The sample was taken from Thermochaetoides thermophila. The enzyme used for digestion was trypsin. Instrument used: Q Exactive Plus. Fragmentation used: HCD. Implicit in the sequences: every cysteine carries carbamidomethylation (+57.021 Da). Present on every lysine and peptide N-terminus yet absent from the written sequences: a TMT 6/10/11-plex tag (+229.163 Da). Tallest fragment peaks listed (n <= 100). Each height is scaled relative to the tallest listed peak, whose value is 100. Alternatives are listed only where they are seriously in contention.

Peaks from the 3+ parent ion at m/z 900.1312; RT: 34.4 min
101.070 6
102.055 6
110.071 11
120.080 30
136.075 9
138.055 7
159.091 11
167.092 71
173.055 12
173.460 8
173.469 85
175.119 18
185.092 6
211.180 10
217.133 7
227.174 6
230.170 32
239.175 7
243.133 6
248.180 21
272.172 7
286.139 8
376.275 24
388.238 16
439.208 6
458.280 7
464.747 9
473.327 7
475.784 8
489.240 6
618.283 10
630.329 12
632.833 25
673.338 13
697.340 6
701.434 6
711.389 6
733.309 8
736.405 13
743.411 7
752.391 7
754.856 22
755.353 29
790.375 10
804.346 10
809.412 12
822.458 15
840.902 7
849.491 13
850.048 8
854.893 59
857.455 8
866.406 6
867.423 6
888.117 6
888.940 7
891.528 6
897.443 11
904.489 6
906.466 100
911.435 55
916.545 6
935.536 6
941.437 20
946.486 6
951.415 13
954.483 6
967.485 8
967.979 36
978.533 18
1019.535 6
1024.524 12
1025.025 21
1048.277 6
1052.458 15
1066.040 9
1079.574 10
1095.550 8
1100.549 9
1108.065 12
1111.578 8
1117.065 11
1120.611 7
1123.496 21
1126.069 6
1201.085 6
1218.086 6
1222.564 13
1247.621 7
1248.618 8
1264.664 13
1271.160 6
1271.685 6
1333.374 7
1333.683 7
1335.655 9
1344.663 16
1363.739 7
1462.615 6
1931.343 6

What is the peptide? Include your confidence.
1) TLEYLETQGVLVATFADEGQER, secure

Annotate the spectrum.
101.070 imm Q; 102.055 imm E; 120.080 imm F; 136.075 imm Y; 175.119 y1; 230.170 tag ion; 489.240 y4; 618.283 y5; 733.309 y6; 736.405 b4; 804.346 y7; 849.491 b5; 951.415 y8; 978.533 b6; 1052.458 y9; 1079.574 b7; 1123.496 y10; 1222.564 y11; 1247.621 b9-NH3; 1248.618 b9-NH3 13C; 1264.664 b9; 1335.655 y12; 1363.739 b10

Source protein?
Carbohydrate kinase PfkB domain-containing protein (CTHT_0054230, G0SBN7, Chaetomium thermophilum), residues 196 to 217.

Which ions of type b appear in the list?
b4, b5, b6, b7, b9 and b10.

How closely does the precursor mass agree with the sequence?
Theoretical m/z = 900.1306, thus error = +0.6 ppm.

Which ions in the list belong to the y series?
y1, y4, y5, y6, y7, y8, y9, y10, y11 and y12.